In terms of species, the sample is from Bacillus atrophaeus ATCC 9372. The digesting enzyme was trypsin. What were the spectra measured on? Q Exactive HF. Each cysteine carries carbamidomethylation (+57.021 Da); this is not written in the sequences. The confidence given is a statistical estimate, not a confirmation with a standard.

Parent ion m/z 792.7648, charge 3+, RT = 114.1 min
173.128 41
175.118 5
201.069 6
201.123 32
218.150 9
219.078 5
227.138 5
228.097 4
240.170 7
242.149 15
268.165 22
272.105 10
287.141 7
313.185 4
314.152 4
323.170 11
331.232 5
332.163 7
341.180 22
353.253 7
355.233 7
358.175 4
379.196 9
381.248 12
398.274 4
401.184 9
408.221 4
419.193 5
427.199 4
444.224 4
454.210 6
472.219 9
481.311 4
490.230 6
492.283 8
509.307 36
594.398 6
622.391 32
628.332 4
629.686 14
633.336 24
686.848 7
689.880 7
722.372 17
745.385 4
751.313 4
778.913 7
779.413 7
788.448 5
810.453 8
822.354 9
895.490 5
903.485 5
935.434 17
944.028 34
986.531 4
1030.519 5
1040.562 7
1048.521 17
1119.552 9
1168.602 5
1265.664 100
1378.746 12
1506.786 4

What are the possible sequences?
- SLMSAPGILQIPGAHDAMAALIAK, 0.99

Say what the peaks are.
173.128: a2 | 201.069: int. MS-H2O | 201.123: b2 | 218.150: y2 | 219.078: int. MS | 242.149: int. LQ | 268.165: int. PGI | 314.152: b3-H2O | 331.232: y3 | 332.163: b3 | 355.233: int. ILQ | 381.248: int. PGIL | 401.184: b4-H2O | 419.193: b4 | 472.219: b5-H2O | 490.230: b5 | 509.307: int. PGILQ | 622.391: int. PGILQI | 633.336: y13^2 | 689.880: y14^2 | 745.385: y15-NH3^2 | 810.453: y16^2 | 895.490: y18^2 | 903.485: y9 | 944.028: y19^2 | 1040.562: y10 | 1168.602: y12 | 1265.664: y13 | 1378.746: y14 | 1506.786: y15

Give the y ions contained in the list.
y2, y3, y9, y10, y12, y13, y14, y15, y16, y18 and y19.